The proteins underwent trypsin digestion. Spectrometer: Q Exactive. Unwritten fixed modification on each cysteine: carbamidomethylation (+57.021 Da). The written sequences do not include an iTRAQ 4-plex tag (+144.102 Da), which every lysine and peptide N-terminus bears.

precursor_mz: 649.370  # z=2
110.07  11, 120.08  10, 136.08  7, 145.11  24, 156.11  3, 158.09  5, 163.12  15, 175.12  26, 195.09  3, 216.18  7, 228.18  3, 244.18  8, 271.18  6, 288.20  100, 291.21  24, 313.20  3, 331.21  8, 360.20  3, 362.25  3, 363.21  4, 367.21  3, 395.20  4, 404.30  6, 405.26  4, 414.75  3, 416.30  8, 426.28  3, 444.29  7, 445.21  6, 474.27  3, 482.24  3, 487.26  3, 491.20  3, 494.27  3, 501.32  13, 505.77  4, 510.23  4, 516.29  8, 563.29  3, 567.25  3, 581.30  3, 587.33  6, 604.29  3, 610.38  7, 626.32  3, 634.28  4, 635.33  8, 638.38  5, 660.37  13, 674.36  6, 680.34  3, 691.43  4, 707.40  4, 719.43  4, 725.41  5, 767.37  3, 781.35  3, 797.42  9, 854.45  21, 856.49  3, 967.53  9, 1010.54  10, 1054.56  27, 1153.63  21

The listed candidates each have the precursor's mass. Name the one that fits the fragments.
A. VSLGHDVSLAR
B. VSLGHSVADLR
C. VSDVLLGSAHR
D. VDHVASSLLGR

Best fit: B
Count of matched b and y ions: 11 for A, 17 for B, 5 for C and 3 for D.

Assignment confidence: very strong, 99%
Labelled peaks:
- imm. H, 110.07
- whole tag, 145.11
- y1-NH3, 158.09
- y1, 175.12
- int GH, 195.09
- a1, 216.18
- b1, 244.18
- y2-NH3, 271.18
- y2, 288.20
- b2-H2O, 313.20
- b2, 331.21
- b6++, 363.21
- int SLGH, 395.20
- a3, 416.30
- b3-H2O, 426.28
- b3, 444.29
- y4, 474.27
- b4, 501.32
- b9++, 505.77
- a5, 610.38
- b5, 638.38
- y6, 660.37
- b6-H2O, 707.40
- b6, 725.41
- y7, 797.42
- y8, 854.45
- y9, 967.53
- b9, 1010.54
- y10, 1054.56